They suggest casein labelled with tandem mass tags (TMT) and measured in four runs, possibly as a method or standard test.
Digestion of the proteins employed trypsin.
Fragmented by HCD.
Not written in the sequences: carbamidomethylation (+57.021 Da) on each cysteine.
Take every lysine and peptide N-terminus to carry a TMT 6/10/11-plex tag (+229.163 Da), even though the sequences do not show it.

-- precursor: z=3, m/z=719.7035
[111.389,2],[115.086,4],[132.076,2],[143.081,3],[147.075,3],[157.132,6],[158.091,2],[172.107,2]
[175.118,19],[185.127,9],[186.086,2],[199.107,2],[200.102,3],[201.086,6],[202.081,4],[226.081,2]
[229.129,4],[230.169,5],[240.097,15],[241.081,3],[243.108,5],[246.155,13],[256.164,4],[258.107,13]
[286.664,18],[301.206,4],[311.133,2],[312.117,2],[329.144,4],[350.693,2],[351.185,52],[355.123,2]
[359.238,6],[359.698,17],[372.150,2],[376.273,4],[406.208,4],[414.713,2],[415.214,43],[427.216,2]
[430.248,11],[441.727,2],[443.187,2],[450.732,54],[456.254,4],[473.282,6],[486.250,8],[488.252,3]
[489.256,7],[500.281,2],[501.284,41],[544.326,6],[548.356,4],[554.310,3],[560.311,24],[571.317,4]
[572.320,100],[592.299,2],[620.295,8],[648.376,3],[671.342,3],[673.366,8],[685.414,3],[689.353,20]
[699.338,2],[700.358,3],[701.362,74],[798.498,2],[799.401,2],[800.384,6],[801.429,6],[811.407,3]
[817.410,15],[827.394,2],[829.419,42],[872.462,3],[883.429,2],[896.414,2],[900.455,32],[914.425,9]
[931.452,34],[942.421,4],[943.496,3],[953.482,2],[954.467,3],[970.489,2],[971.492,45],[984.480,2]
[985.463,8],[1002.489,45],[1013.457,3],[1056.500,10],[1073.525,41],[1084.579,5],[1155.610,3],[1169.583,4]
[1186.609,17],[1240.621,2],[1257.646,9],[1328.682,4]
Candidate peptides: {"AEAAEQAALAANQESNIAR": 0.99}
Chemical formula: C86[13C]4H150N27[15N]O33
Precursor error: -6.4 ppm
Share of listed intensity explained: 74%
Bonds covered: 18 of 18
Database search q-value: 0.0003
Measured neutral mass: 2156.089 Da
Order not fixed by the main ion series: none
Matched peaks:
mz,ion
572.320,b4
701.362,b5
971.492,b8
1002.489,y9
829.419,b6
1073.525,y10
501.284,b3
931.452,y8
900.455,b7
560.311,y5
689.353,y6
175.118,y1
1186.609,y11
817.410,y7
240.097,internal-EQ-H2O
258.107,internal-EQ
246.155,y2
430.248,b2
1056.500,y10-NH3
914.425,y8-NH3
185.127,internal-AL
1257.646,y12
673.366,a5
985.463,y9-NH3
201.086,internal-EA
800.384,y7-NH3
157.132,internal-AL-CO
544.326,a4
473.282,y4
359.238,y3
801.429,a6
230.169,cleaved tag
243.108,internal-NQ
1084.579,b9
229.129,y2-NH3
1328.682,y13
1169.583,y11-NH3
115.086,internal-AA-CO
202.081,internal-SN
301.206,b1
256.164,internal-AAL
329.144,internal-AEQ
456.254,y4-NH3
954.467,b8-NH3
143.081,internal-AA
671.342,y6-H2O
943.496,a8
200.102,internal-QA
872.462,a7
811.407,b6-H2O
554.310,b4-H2O
1155.610,b10
158.091,y1-NH3
372.150,internal-NQE
883.429,b7-NH3
953.482,b8-H2O
186.086,internal-AN
311.133,internal-AEQ-H2O
443.187,internal-ANQE
984.480,y9-H2O
799.401,y7-H2O
172.107,internal-QA-CO
1240.621,y12-NH3